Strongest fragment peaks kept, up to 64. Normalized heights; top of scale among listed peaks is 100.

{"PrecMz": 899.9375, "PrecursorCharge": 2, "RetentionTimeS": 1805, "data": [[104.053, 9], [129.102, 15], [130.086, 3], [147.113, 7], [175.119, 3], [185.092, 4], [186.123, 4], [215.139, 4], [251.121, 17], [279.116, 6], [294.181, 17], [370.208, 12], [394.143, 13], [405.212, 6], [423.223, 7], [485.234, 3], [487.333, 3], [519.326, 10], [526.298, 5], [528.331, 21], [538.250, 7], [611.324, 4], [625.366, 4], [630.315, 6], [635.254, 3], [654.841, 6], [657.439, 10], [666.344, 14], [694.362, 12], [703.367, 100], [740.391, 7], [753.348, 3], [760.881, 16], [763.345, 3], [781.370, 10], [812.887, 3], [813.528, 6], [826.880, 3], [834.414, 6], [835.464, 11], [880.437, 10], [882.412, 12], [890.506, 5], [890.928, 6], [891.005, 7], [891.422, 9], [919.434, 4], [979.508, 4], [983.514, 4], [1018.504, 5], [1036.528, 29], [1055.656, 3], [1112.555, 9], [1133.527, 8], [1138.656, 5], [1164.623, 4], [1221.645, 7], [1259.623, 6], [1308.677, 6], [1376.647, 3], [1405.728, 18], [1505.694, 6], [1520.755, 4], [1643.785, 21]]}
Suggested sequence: MFDPSGKGVVN[Deamidated]KDEFK (confident)
Chemical formula: C80H123N19O26S; Precursor mass error: -0.2 ppm; Share of listed intensity explained: 72%; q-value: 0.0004; Taxon: Homo sapiens; Precursor neutral mass: 1797.860 Da; Residues the ladder does not order: none
Matched peaks:
ion	m/z
y1	147.113
y2	294.181
y3	423.223
y4	538.250
y5	666.344
y6	781.370
y7	880.437
y8	979.508
y9	1036.528
y10	1164.623
y11	1221.645
y11^2+	611.324
y12	1308.677
y12^2+	654.841
y13	1405.728
y13^2+	703.367
y14	1520.755
y14^2+	760.881
y15^2+	834.414
b2	279.116
b3	394.143
b6	635.254
b7	763.345
b9	919.434
b10	1018.504
b11	1133.527
b13	1376.647
b14	1505.694
b14^2+	753.348
b15^2+	826.880
y1-18	129.102
y1-17	130.086
y3-18	405.212
y13-18^2+	694.362
a2	251.121
p-18^2+	890.928
p-17^2+	891.422
int PS	185.092
int GK	186.123
int PSGK	370.208
int PSGKGV	526.298
imm M	104.053

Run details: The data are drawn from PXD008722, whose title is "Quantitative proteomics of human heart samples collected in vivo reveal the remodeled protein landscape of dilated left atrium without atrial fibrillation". Species of origin: Homo sapiens. The sample: material: right atrium biopsy; clinical group: mitral valve regurgitation; fraction: 9. The enzyme used for digestion was trypsin. MS instrument: Q Exactive | fragmentation: HCD.